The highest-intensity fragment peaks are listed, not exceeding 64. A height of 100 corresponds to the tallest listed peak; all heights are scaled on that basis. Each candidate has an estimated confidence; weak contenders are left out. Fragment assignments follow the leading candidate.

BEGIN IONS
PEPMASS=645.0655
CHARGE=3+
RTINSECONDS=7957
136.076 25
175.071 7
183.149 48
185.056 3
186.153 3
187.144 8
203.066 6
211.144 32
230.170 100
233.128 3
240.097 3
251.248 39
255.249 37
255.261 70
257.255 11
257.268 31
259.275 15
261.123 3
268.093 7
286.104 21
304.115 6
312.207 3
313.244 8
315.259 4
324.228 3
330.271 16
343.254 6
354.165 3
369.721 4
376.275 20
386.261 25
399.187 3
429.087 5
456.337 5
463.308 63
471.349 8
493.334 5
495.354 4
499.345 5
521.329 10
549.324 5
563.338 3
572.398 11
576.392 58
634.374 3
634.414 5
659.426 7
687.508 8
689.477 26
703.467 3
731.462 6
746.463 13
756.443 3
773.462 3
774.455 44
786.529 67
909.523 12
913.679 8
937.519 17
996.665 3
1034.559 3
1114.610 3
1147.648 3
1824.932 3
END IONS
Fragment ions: Y immonium 136.08 | a2 175.07 | b2-H2O 185.06 | b2 203.07 | cleaved tag 230.17 | b3-H2O 286.10 | b3 304.12 | int. LPL 324.23 | y1 376.28 | b4-H2O 399.19 | y2 463.31 | int. TIK(tmt) 572.40 | y3 576.39 | int. IK(tmt)Y 634.41 | int. STIK(tmt) 659.43 | y4 689.48 | int. IK(tmt)YP 731.46 | a5 746.46 | b5-H2O 756.44 | b5 774.46 | y5 786.53 | a6 909.52 | b6 937.52 | y7 996.67 | b8 1147.65
Interpretation: DSTIK(tmt)YPLPLISK(tmt), 0.99
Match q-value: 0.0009
From protein: NADH-cytochrome b5 reductase (A0A3Q2EK63)

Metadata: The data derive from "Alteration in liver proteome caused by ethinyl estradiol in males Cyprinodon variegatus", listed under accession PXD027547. Taxon: Cyprinodon variegatus. Experimental condition: run type: fraction series; material: liver; sex: male; TMT mix: 5 ethinyl estradiol 100 ng/L pools and 5 solvent control (DMSO) pools; time: 7 days exposure. Enzymatic digestion was performed using trypsin. The data come from LTQ Orbitrap Elite.